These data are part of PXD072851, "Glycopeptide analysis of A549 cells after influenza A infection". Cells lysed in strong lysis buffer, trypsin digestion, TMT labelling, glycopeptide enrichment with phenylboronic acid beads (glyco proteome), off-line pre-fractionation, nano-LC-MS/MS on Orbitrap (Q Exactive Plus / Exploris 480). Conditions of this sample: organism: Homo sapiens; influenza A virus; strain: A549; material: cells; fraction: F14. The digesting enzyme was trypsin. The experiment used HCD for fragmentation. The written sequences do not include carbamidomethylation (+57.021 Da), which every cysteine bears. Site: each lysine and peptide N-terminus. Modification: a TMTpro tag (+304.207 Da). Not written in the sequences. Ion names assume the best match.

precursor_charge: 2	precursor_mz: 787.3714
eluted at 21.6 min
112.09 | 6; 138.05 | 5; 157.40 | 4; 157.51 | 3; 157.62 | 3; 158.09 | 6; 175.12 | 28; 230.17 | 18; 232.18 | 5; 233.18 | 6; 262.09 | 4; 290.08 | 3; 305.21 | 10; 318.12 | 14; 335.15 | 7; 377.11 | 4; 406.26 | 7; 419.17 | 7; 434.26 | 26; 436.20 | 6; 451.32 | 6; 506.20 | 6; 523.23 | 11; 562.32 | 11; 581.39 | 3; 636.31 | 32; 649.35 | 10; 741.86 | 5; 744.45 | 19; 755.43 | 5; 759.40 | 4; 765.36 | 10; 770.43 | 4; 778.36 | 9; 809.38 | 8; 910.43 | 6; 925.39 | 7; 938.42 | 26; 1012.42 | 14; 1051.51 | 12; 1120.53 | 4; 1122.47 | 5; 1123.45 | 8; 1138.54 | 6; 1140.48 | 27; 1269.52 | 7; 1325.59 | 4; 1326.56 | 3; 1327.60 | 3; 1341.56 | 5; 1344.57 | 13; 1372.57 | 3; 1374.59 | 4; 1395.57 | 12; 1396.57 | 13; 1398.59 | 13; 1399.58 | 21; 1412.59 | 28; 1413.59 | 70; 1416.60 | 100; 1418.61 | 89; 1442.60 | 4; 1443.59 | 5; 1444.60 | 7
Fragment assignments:
  175.12 y1
  335.15 y2
  436.20 y3
  523.23 y4
  636.31 y5
  765.36 y6
  925.39 y7
  1012.42 y8
  1140.48 y9
  434.26 b1
  562.32 b2
  649.35 b3
  809.38 b4
  938.42 b5
  1051.51 b6
  1138.54 b7
  158.09 y1-NH3
  318.12 y2-NH3
  419.17 y3-NH3
  506.20 y4-NH3
  1122.47 y9-H2O
  1123.45 y9-NH3
  1120.53 b7-H2O
  406.26 a1
  910.43 a5
  778.36 parent-H2O^2
  377.11 int(SCE)
  112.09 immonium R-NH3
  305.21 whole tag
Proposed peptide: EQSCELSTCR
Assignment confidence: 0.99
PTMs: only the fixed ones
Molecular formula: C55[13C]7H105N17[15N]2O24S2
Monoisotopic mass: 1572.7197 Da
Precursor mass error: +5.4 ppm
Bond coverage: 9 of 9
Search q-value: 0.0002
Species: Homo sapiens
Precursor neutral mass: 1572.728 Da